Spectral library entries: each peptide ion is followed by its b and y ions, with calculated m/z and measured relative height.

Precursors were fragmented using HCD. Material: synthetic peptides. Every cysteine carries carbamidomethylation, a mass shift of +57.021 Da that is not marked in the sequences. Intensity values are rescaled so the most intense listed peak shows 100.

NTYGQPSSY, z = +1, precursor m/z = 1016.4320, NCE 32
182.081 5 y1
216.098 26 b2
269.113 16 y2
356.145 9 y3
379.161 17 b3
436.183 16 b4
453.198 100 y4
564.241 9 b5
581.257 2 y5
661.294 1 b6

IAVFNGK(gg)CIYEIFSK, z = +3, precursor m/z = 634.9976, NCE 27
147.113 6 y1
185.128 62 b2
234.145 14 y2
284.197 15 b3
381.213 24 y3
393.705 3 y6(2+)
494.297 14 y4
502.753 2 b8(2+)
530.263 4 y8(2+)
623.340 21 y5
651.332 5 y9(2+)
679.842 19 y10(2+)
705.348 1 b11(2+)
736.864 37 y11(2+)
786.403 48 y6
810.398 66 y12(2+)
844.468 3 b7
859.932 100 y13(2+)
895.451 68 y14(2+)
899.487 16 y7
1004.498 5 b8
1059.518 28 y8
1117.582 2 b9
1301.656 3 y9
1358.677 6 y10
1409.688 1 b11
1472.720 3 y11

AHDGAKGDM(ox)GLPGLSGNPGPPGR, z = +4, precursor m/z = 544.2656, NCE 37
175.119 7 y1
209.103 30 b2
213.627 20 y4(2+)
232.140 2 y2
290.664 48 y6(2+)
324.130 9 b3
329.193 17 y3
381.152 3 b4
426.246 59 y4
452.189 7 b5
478.698 5 b10(2+)
483.267 59 y5
494.233 2 b16(3+)
535.240 14 b11(2+)
580.320 100 y6
583.767 3 b12(2+)
612.277 23 b13(2+)
637.305 2 b7
668.819 4 b14(2+)
694.363 3 y7
740.846 1 b16(2+)
751.385 5 y8
752.332 4 b8
769.375 2 y16(2+)
838.417 3 y9
956.389 3 b10
1069.473 18 b11

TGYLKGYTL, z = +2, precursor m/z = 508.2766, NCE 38
132.102 96 y1
159.076 65 b2
233.150 58 y2
322.140 100 b3
396.213 2 y3
435.224 21 b4
563.319 21 b5
581.329 45 y5
620.340 15 b6
694.413 16 y6
783.404 11 b7
857.477 3 y7
884.451 1 b8
914.498 3 y8

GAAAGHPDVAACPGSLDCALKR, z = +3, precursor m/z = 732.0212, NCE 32
129.066 5 b2
175.119 15 y1
200.103 10 b3
271.140 3 b4
303.214 6 y2
324.187 7 y5(2+)
328.162 1 b5
381.700 3 y6(2+)
388.688 3 b9(2+)
416.298 5 y3
424.206 12 b10(2+)
438.242 8 y7(2+)
459.725 8 b11(2+)
465.220 39 b6
481.758 9 y8(2+)
487.335 7 y4
510.269 6 y9(2+)
539.740 4 b12(2+)
558.795 87 y10(2+)
562.273 2 b7
588.267 1 b13(2+)
638.810 15 y11(2+)
647.366 32 y5
660.294 2 b15(2+)
674.329 2 y12(2+)
677.300 6 b8
709.848 2 y13(2+)
759.382 3 y14(2+)
762.393 37 y6
776.369 19 b9
847.406 38 b10
865.422 17 y16(2+)
875.477 19 y7
918.443 74 b11
933.951 2 y17(2+)
962.509 22 y8
997.980 1 y19(2+)
1019.530 27 y9
1033.499 2 y20(2+)
1078.474 34 b12
1116.583 100 y10
1232.548 1 b14
1276.614 6 y11
1319.580 2 b15
1347.651 2 y12
1418.688 2 y13

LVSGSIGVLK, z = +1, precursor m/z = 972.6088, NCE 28
416.287 100 y4
444.245 18 b5
529.371 36 y5
557.329 16 b6
614.351 58 b7
673.424 32 y7
713.419 65 b8
760.456 59 y8
826.503 20 b9

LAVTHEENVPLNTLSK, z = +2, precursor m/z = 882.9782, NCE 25
651.346 17 b6
690.859 33 y12(2+)
741.383 50 y13(2+)
772.456 100 y7
790.918 33 y14(2+)
993.500 83 b9
1114.610 17 y10
1243.653 33 y11

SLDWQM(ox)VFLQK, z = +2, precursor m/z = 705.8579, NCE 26
147.113 43 y1
201.123 57 b2
275.171 40 y2
316.150 71 b3
388.255 60 y3
455.247 12 y7(2+)
502.230 21 b4
535.324 86 y4
548.286 53 y8(2+)
605.800 36 y9(2+)
630.288 7 b5
634.392 38 y5
777.324 12 b6
781.428 78 y6
876.392 19 b7
909.486 97 y7
1023.460 17 b8
1095.566 47 y8
1136.544 10 b9
1210.593 100 y9
1264.603 9 b10

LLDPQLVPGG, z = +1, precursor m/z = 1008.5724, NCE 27
230.114 3 y3
329.182 2 y4
342.202 3 b3
567.314 12 b5
667.377 5 y7
680.398 30 b6
779.466 100 b7